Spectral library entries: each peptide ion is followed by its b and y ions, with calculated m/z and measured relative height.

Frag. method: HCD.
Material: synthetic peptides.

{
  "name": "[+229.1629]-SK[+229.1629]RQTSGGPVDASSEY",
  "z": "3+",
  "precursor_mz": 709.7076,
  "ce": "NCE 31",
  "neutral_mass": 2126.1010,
  "peak_list": {"182.081": [3401, "y_1"],"311.124": [900, "y_2"],"398.156": [700, "y_3"],"573.853": [400, "b_6^2+"],"602.364": [300, "b_7^2+"],"630.875": [1100, "b_8^2+"],"679.401": [300, "b_9^2+"],"728.935": [3301, "b_10^2+"],"786.449": [10000, "b_11^2+"],"821.967": [5601, "b_12^2+"],"865.484": [6499, "b_13^2+"],"909.000": [4199, "b_14^2+"],"973.521": [4800, "b_15^2+"]}
}

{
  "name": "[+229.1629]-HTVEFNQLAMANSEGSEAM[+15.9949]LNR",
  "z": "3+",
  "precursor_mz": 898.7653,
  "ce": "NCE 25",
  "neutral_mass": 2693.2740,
  "peak_list": {"175.119": [1400, "y_1"],"289.162": [700, "y_2"],"402.246": [700, "y_3"],"468.277": [500, "b_2"],"479.253": [1400, "b_6^2+"],"543.282": [10000, "b_7^2+"],"549.281": [400, "y_4"],"567.345": [600, "b_3"],"599.825": [6899, "b_8^2+"],"620.318": [1300, "y_5"],"635.343": [8999, "b_9^2+"],"696.388": [900, "b_4"],"700.863": [1300, "b_10^2+"],"736.382": [1200, "b_11^2+"],"793.403": [800, "b_12^2+"],"836.393": [700, "y_7"],"836.919": [1000, "b_13^2+"],"843.456": [1400, "b_5"],"957.499": [1100, "b_6"],"1022.457": [1200, "y_9"],"1085.558": [1600, "b_7"],"1109.489": [1500, "y_10"],"1198.642": [1200, "b_8"],"1223.532": [2100, "y_11"],"1269.679": [2100, "b_9"],"1294.569": [1600, "y_12"],"1425.610": [1100, "y_13"],"1496.647": [1100, "y_14"]}
}

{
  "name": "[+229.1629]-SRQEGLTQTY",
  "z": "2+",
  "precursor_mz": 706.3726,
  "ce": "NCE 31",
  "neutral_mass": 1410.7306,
  "peak_list": {"182.081": [2200, "y_1"],"283.129": [3000, "y_2"],"317.202": [200, "b_1"],"394.217": [500, "b_5^2+"],"411.187": [400, "y_3"],"450.759": [1100, "b_6^2+"],"473.303": [500, "b_2"],"501.283": [2400, "b_7^2+"],"512.235": [200, "y_4"],"565.312": [10000, "b_8^2+"],"601.362": [300, "b_3"],"615.836": [7798, "b_9^2+"],"730.405": [1300, "b_4"],"787.426": [600, "b_5"],"900.510": [2200, "b_6"],"1001.558": [2100, "b_7"],"1095.543": [300, "y_9"],"1129.616": [2200, "b_8"],"1230.664": [300, "b_9"]}
}

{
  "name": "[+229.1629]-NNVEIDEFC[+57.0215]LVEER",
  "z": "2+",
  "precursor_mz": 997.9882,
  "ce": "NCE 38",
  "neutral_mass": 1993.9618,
  "peak_list": {"175.119": [10000, "y_1"],"304.162": [10000, "y_2"],"344.213": [7202, "b_1"],"433.204": [1899, "y_3"],"458.256": [9702, "b_2"],"532.273": [1200, "y_4"],"557.324": [5400, "b_3"],"645.357": [1400, "y_5"],"686.367": [8101, "b_4"],"799.451": [2600, "b_5"],"805.387": [1000, "y_6"],"914.478": [4800, "b_6"],"952.456": [3000, "y_7"],"1043.521": [3301, "b_7"],"1081.498": [5601, "y_8"],"1190.589": [1400, "b_8"],"1196.525": [1400, "y_9"],"1309.609": [1600, "y_10"],"1350.620": [900, "b_9"],"1438.652": [1400, "y_11"],"1463.704": [400, "b_10"],"1537.720": [500, "y_12"],"1562.772": [200, "b_11"],"1651.763": [400, "y_13"],"1691.815": [100, "b_12"]}
}

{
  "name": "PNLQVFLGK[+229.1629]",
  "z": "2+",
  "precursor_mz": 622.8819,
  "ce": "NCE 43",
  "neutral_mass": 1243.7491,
  "peak_list": {"212.103": [10000, "b_2"],"325.187": [4099, "b_3"],"376.276": [2300, "y_1"],"433.297": [5698, "y_2"],"453.246": [1300, "b_4"],"546.381": [2800, "y_3"],"552.314": [200, "b_5"],"693.450": [3501, "y_4"],"792.518": [1300, "y_5"],"920.577": [300, "y_6"],"1033.661": [100, "y_7"]}
}

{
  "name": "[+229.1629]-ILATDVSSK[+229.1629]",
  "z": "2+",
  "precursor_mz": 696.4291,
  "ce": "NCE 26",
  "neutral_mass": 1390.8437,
  "peak_list": {"343.254": [8701, "b_1"],"376.276": [1801, "y_1"],"456.338": [3999, "b_2"],"463.308": [900, "y_2"],"527.375": [3701, "b_3"],"550.340": [3401, "y_3"],"628.423": [2300, "b_4"],"649.408": [10000, "y_4"],"743.450": [7900, "b_5"],"764.435": [2600, "y_5"],"842.518": [2800, "b_6"],"865.483": [3501, "y_6"],"936.520": [4299, "y_7"],"1049.604": [7798, "y_8"]}
}

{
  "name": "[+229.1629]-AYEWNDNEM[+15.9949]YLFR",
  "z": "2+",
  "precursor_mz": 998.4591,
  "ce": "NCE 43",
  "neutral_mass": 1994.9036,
  "peak_list": {"175.119": [6802, "y_1"],"301.207": [10000, "b_1"],"322.187": [1300, "y_2"],"435.271": [1300, "y_3"],"464.271": [5601, "b_2"],"593.313": [9502, "b_3"],"598.335": [1899, "y_4"],"779.393": [2300, "b_4"],"893.435": [1200, "b_5"],"1008.462": [2800, "b_6"],"1122.505": [700, "b_7"],"1251.548": [600, "b_8"]}
}

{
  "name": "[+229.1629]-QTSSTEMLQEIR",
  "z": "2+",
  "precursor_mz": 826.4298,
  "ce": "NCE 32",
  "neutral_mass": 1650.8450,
  "peak_list": {"175.119": [6099, "y_1"],"288.203": [10000, "y_2"],"358.229": [7900, "b_1"],"417.246": [700, "y_3"],"459.276": [2500, "b_2"],"510.263": [500, "y_8^2+"],"545.304": [1000, "y_4"],"546.308": [1899, "b_3"],"633.341": [1300, "b_4"],"658.388": [700, "y_5"],"734.388": [1300, "b_5"],"789.429": [3501, "y_6"],"863.431": [6401, "b_6"],"918.471": [1000, "y_7"],"994.471": [6802, "b_7"],"1019.519": [1100, "y_8"],"1106.551": [2200, "y_9"],"1107.555": [5098, "b_8"],"1193.583": [3899, "y_10"],"1235.614": [2400, "b_9"],"1294.631": [7202, "y_11"],"1364.656": [5000, "b_10"],"1477.741": [2100, "b_11"]}
}

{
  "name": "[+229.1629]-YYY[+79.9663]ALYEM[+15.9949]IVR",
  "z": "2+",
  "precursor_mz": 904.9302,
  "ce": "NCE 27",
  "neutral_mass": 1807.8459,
  "peak_list": {"175.119": [7500, "y_1"],"274.187": [1600, "y_2"],"387.271": [1500, "y_3"],"393.234": [10000, "b_1"],"534.307": [3501, "y_4"],"556.297": [2300, "b_2"],"663.349": [1100, "y_5"],"799.327": [2200, "b_3"],"826.413": [2600, "y_6"],"870.364": [1700, "b_4"],"983.448": [4199, "b_5"],"1146.511": [3201, "b_6"],"1275.554": [4399, "b_7"],"1416.627": [3601, "y_10"],"1634.741": [2800, "b_10"]}
}

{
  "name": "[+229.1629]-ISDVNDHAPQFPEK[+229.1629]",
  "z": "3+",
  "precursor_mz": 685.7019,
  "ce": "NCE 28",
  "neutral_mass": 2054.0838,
  "peak_list": {"301.689": [300, "y_3^2+"],"343.254": [100, "b_1"],"375.223": [200, "y_4^2+"],"376.276": [500, "y_1"],"487.779": [4900, "y_6^2+"],"505.759": [7700, "b_7^2+"],"523.298": [1100, "y_7^2+"],"541.277": [10000, "b_8^2+"],"545.313": [700, "b_3"],"589.804": [400, "b_9^2+"],"591.827": [500, "y_8^2+"],"602.371": [5698, "y_3"],"644.382": [400, "b_4"],"653.833": [2300, "b_10^2+"],"727.367": [2200, "b_11^2+"],"749.440": [2300, "y_4"],"755.896": [500, "y_11^2+"],"758.425": [200, "b_5"],"840.415": [200, "b_13^2+"],"856.926": [200, "y_13^2+"],"873.452": [2800, "b_6"],"877.498": [500, "y_5"],"974.551": [7402, "y_6"],"1010.510": [1300, "b_7"],"1045.588": [800, "y_7"],"1081.548": [3101, "b_8"]}
}